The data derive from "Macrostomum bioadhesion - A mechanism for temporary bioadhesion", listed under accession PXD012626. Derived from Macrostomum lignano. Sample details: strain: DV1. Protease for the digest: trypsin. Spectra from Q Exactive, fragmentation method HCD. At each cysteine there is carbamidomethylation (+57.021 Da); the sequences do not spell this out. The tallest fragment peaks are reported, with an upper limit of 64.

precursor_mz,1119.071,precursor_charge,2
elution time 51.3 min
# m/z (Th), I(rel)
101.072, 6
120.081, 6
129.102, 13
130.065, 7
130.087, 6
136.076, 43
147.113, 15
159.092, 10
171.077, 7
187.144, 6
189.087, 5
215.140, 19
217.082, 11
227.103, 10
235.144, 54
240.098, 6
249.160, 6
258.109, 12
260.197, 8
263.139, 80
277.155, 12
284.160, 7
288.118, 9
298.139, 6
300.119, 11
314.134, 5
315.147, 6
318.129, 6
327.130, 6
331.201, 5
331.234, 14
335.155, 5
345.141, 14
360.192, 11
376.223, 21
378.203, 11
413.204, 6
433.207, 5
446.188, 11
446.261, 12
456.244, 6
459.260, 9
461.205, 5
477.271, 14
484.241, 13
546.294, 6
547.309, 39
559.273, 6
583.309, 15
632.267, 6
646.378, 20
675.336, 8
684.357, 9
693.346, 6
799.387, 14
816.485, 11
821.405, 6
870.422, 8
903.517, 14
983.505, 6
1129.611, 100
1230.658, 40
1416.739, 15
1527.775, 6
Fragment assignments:
* 147.113 = y1
* 260.197 = y2
* 331.234 = y3
* 446.261 = y4
* 547.309 = y5
* 646.378 = y6
* 816.485 = y8
* 903.517 = y9
* 1129.611 = y11
* 1230.658 = y12
* 1416.739 = y13
* 263.139 = b2
* 376.223 = b3
* 477.271 = b4
* 693.346 = b6
* 821.405 = b7
* 129.102 = y1-H2O
* 130.087 = y1-NH3
* 1527.775 = y14-NH3
* 459.260 = b4-H2O
* 546.294 = b5-H2O
* 675.336 = b6-H2O
* 235.144 = a2
* 171.077 = internal-TS-H2O
* 187.144 = internal-LT-CO
* 189.087 = internal-TS
* 215.140 = internal-LT
* 217.082 = internal-SE
* 227.103 = internal-PE
* 240.098 = internal-EQ-H2O
* 249.160 = internal-YL-CO
* 258.109 = internal-EQ
* 277.155 = internal-YL
* 288.118 = internal-TDA
* 300.119 = internal-TSE-H2O
* 314.134 = internal-PES
* 315.147 = internal-QW
* 318.129 = internal-TSE
* 327.130 = internal-SEQ-H2O
* 345.141 = internal-SEQ
* 360.192 = internal-YLT-H2O
* 378.203 = internal-YLT
* 446.188 = internal-TSEQ
* 484.241 = internal-PESGL
* 583.309 = internal-PESGLV
* 101.072 = imm Q
* 136.076 = imm Y
* 159.092 = imm W
Ranking:
1. VYLTSEQWTPESGLVTDALK (prob. 0.99)
PTMs: none
Chemical formula: C101H157N23O34
Monoisotopic mass: 2236.1263 Da
Explained intensity: 88%
Order taken from the database: V1-Y2, S5-E6, P10-E11, G13-L14